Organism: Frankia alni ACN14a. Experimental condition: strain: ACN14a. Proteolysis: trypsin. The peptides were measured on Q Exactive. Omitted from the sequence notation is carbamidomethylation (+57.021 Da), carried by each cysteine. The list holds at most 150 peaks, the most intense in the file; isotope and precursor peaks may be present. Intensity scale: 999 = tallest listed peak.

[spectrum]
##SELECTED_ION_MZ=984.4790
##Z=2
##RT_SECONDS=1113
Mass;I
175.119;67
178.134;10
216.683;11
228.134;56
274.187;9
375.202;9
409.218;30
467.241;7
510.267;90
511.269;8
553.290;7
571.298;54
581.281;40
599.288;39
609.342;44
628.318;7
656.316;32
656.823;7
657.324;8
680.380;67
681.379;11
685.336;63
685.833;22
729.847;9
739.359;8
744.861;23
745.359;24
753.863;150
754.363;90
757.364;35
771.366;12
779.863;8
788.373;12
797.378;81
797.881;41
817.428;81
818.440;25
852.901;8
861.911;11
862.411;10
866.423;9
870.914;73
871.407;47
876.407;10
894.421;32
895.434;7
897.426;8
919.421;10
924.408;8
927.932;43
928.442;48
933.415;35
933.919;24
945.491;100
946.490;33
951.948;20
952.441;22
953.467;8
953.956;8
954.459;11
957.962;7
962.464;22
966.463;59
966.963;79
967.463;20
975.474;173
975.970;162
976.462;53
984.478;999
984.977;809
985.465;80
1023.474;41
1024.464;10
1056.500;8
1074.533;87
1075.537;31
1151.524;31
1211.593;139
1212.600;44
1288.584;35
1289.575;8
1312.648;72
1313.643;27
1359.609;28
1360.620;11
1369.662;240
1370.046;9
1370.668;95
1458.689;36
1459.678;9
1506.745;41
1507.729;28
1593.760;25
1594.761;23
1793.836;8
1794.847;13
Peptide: LNFSHGTHEQHAVTYAR
Conf.: 99%
PTMs: none; Chemical formula: C86H126N28O26; Calculated mass: 1966.9398 Da; Bonds covered: 16 of 16; Measured neutral mass: 1966.943 Da; Order taken from the database: none
Ions assigned:
p²⁺	984.478
p²⁺ isotope	984.977
y12	1369.662
p-H2O²⁺	975.474
p-H2O²⁺ isotope	975.970
y13²⁺	753.863
y10	1211.593
y8	945.491
y12 isotope	1370.668
y4	510.267
y13²⁺ isotope	754.363
y9	1074.533
y7	817.428
y14²⁺	797.378
y15²⁺	870.914
y11	1312.648
y6	680.380
y1	175.119
y12²⁺	685.336
b2	228.134
a5	571.298
y16²⁺ isotope	928.442
y10 isotope	1212.600
y5	609.342
y16²⁺	927.932
b9	1023.474
y14²⁺ isotope	797.881
b5-H2O	581.281
b5	599.288
b13	1458.689
b7	757.364
b11	1288.584
y8 isotope	946.490
b6	656.316
b8	894.421
y9 isotope	1075.537
b10	1151.524
y3	409.218
b12	1359.609
y11 isotope	1313.643
y14	1593.760
y13-NH3²⁺	745.359
y14 isotope	1594.761
y13-H2O²⁺	744.861
y12²⁺ isotope	685.833
b16 isotope	1794.847
y14-H2O²⁺	788.373
b14-H2O²⁺	771.366
b15²⁺	861.911
y6 isotope	681.379
b12 isotope	1360.620
b15²⁺ isotope	862.411
y16-NH3²⁺	919.421
b8-H2O	876.407
b13²⁺	729.847
a8	866.423
b3	375.202
b15-H2O²⁺	852.901
b7-H2O	739.359
b6 isotope	657.324
b16²⁺	897.426
y4 isotope	511.269
b16	1793.836
a6	628.318